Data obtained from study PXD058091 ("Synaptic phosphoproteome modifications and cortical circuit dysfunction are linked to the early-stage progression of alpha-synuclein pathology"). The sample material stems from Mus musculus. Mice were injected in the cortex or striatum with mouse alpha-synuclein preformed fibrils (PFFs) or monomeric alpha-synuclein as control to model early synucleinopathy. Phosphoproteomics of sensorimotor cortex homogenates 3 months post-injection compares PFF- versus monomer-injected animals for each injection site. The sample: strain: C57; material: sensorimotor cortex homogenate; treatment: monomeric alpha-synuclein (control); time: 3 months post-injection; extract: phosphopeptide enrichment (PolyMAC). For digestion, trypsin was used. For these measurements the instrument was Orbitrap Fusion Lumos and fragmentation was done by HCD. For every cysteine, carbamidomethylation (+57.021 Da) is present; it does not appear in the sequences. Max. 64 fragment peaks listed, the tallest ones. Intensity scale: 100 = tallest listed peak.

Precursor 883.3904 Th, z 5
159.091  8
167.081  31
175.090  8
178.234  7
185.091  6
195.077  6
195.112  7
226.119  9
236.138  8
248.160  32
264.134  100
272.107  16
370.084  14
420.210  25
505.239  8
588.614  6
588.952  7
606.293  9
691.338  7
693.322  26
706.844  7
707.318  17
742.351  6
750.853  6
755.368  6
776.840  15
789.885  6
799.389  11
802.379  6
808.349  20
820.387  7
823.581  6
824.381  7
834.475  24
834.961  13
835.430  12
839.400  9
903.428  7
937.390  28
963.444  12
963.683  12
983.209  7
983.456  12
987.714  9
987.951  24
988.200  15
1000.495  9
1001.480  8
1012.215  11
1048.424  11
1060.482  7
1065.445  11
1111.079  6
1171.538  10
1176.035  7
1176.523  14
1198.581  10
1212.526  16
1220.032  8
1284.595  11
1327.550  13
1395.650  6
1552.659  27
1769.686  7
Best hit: MAS[Phospho]PPPSGPPSAAHTPFHQSPVEEKSEPQDFQEDSWGDTK, fair, 75% or MASPPPSGPPSAAHTPFHQS[Phospho]PVEEKSEPQDFQEDSWGDTK, speculative, 10%
The peaks do not settle the modification site.
Organism: Mus musculus
Observed mass: 4411.916 Da
Peak identities (top candidate):
mz,ion
248.16,y2
420.21,y4
606.29,y5
693.32,y6
808.35,y7
937.39,y8
1065.45,y9
1212.53,y10
1327.55,y11
1552.66,y13
776.84,y13(2+)
1176.04,y20(2+)
370.08,b3
1048.42,y9-17
272.11,b3-98
707.32,b8-98
175.09,a2
159.09,immonium W